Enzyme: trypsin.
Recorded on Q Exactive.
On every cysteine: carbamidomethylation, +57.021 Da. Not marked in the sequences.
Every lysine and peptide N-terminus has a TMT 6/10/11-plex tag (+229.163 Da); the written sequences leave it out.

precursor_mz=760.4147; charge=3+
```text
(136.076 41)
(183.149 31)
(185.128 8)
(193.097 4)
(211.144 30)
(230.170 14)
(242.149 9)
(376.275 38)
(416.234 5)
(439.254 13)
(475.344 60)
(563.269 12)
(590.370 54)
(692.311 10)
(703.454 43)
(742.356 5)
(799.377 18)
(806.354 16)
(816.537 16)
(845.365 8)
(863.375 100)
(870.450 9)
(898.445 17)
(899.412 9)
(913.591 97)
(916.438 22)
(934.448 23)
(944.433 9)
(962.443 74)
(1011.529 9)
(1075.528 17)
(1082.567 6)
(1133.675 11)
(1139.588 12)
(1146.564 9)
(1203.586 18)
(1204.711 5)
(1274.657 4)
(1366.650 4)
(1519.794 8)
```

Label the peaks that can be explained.
b(6) 863.375, y(6) 913.591, b(7) 962.443, y(2) 475.344, y(3) 590.370, y(4) 703.454, imm(Y) 136.076, y(1) 376.275, internal PL-CO 183.149, internal PL 211.144, a(7) 934.448, b(10) 1203.586, b(6)-CH4SO 799.377, b(7)-CH4SO 898.445, b(8) 1075.528, b(5) 806.354, y(5) 816.537, whole tag 230.170, internal PLID 439.254, b(3) 563.269, b(10)-CH4SO 1139.588, y(8) 1133.675, b(4) 692.311, b(7)-H2O 944.433, b(9) 1146.564, internal LAG 242.149, b(8)-CH4SO 1011.529, internal LA 185.128, b(6)-H2O 845.365, b(9)-CH4SO 1082.567, b(5)-CH4SO 742.356, b(2) 416.234, y(9) 1204.711, b(11) 1366.650

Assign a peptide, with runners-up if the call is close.
DAM(+15.99)ENGVLAGYPLIDVK 99%

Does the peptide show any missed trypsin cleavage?
No site was missed.